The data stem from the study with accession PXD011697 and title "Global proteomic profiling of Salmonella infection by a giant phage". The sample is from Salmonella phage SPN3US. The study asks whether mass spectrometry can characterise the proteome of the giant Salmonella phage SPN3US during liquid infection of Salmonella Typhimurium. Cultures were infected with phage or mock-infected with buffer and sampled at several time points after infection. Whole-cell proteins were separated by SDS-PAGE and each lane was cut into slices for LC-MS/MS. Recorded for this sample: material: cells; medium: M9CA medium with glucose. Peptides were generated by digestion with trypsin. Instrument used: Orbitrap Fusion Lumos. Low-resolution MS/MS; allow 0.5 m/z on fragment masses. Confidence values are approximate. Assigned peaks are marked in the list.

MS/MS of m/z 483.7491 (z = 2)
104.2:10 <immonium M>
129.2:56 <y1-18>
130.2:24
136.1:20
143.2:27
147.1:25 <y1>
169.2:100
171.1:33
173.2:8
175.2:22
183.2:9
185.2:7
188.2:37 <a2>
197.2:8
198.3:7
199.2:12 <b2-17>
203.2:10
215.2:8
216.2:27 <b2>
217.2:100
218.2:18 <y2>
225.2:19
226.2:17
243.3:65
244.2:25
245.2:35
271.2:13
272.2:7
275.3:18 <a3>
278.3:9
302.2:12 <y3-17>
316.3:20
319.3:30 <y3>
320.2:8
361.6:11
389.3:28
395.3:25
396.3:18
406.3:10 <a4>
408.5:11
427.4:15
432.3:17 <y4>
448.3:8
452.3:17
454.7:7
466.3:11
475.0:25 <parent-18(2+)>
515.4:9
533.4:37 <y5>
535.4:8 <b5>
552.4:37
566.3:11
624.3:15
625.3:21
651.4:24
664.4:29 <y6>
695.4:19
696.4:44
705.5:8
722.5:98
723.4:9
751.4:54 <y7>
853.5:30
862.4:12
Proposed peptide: NTSMTLTAK
Certainty: 99%
Not ruled out: none
Modifications: none
Calculated monoisotopic mass: 965.4852 Da
Precursor mass error: -1.6 ppm
Explained intensity: 28%
Bond coverage: 7 of 8
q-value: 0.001
From protein: Virion structural protein (SPN3US_0141, G5DEN4)
Protein's organism: Salmonella phage
Order not fixed by the main ion series: N1-T2